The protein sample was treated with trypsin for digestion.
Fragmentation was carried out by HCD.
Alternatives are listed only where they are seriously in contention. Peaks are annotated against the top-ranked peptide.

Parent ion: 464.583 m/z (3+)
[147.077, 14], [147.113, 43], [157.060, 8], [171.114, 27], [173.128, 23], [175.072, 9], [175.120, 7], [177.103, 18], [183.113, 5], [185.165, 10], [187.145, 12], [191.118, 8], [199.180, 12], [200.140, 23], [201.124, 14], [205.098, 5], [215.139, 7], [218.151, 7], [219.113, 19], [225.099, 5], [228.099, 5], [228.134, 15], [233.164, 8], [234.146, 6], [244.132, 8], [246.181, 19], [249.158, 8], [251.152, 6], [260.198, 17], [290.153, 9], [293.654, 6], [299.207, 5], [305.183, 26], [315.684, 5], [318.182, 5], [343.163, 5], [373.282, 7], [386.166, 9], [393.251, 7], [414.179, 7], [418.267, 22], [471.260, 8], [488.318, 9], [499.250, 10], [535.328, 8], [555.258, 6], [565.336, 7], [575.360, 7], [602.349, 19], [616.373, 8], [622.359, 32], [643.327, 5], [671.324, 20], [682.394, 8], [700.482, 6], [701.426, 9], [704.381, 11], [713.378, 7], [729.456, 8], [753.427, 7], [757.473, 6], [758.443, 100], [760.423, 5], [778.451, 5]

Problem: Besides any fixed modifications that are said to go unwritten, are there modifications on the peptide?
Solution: No.

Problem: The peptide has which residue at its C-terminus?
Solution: It is lysine (K).

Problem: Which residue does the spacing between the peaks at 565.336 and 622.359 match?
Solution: The step is 57.023; glycine (G) has residue mass 57.021 and matches it.

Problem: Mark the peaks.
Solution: 147.113 [y1], 218.151 [y2], 305.183 [y3], 418.267 [y4], 565.336 [y5], 622.359 [y6], 778.451 [y8], 414.179 [b3], 671.324 [b6], 200.140 [y2-18], 201.124 [y2-17], 643.327 [a6], 318.182 [internal GFL]

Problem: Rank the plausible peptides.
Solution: FEHSLGVGFLSAK (99%)
Apparently also in the isolation window: GIGVNDLLK, charge 2, m/z 464.78; its peaks: 171.114 [b2], 228.134 [b3], 260.198 [y2], 373.282 [y3], 701.426 [y6], 758.443 [y7]